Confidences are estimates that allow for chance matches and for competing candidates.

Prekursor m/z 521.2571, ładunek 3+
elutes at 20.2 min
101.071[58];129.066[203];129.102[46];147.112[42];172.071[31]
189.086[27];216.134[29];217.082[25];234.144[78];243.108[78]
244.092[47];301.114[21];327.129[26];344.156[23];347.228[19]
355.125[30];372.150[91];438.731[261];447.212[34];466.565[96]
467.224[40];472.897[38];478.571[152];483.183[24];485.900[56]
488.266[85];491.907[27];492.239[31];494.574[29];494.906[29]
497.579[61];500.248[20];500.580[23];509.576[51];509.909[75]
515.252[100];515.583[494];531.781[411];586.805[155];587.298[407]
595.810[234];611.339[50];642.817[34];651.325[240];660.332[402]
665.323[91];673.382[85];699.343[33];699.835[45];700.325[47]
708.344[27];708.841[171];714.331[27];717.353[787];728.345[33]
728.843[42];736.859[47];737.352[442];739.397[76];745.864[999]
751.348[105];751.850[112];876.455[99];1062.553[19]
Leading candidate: AGNEQSVHQYTISK
Estimated confidence: 0.99
Modified residues: none; Formula: C66H104N20O24; Error: -2.4 ppm; Share of listed intensity explained: 83%; Backbone bonds with an ion: 12 of 13
Assigned peaks:
101.071[58] (a2+);129.066[203] (b2+);129.102[46] (y1-H2O+);147.112[42] (y1+);172.071[31] (internal-GN)
189.086[27] (?);216.134[29] (y2-H2O+);217.082[25] (?);234.144[78] (y2+);243.108[78] (b3+)
244.092[47] (internal-NE);301.114[21] (internal-GNE);327.129[26] (?);344.156[23] (a4+);347.228[19] (y3+)
355.125[30] (b4-NH3+);372.150[91] (b4+);438.731[261] (y7++);447.212[34] (?);466.565[96] (?)
467.224[40] (?);472.897[38] (?);478.571[152] (y12+++);483.183[24] (b5-NH3+);485.900[56] (?)
488.266[85] (y8++);491.907[27] (?);492.239[31] (?);494.574[29] (?);494.906[29] (?)
497.579[61] (y13+++);500.248[20] (?);500.580[23] (?);509.576[51] (?);509.909[75] (?)
515.252[100] (p-H2O+++);515.583[494] (p-NH3+++);531.781[411] (y9++);586.805[155] (y10-H2O++);587.298[407] (y10-NH3++)
595.810[234] (y10++);611.339[50] (y5+);642.817[34] (?);651.325[240] (y11-H2O++);660.332[402] (y11++)
665.323[91] (?);673.382[85] (?);699.343[33] (?);699.835[45] (?);700.325[47] (?)
708.344[27] (?);708.841[171] (y12-NH3++);714.331[27] (?);717.353[787] (y12++);728.345[33] (?)
728.843[42] (?);736.859[47] (y13-H2O++);737.352[442] (y13-NH3++);739.397[76] (y6+);745.864[999] (y13++)
751.348[105] (?);751.850[112] (?);876.455[99] (y7+);1062.553[19] (y9+)

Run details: Recorded for this sample: run type: standard. Precursor fragmentation: HCD. Material: synthetic peptides.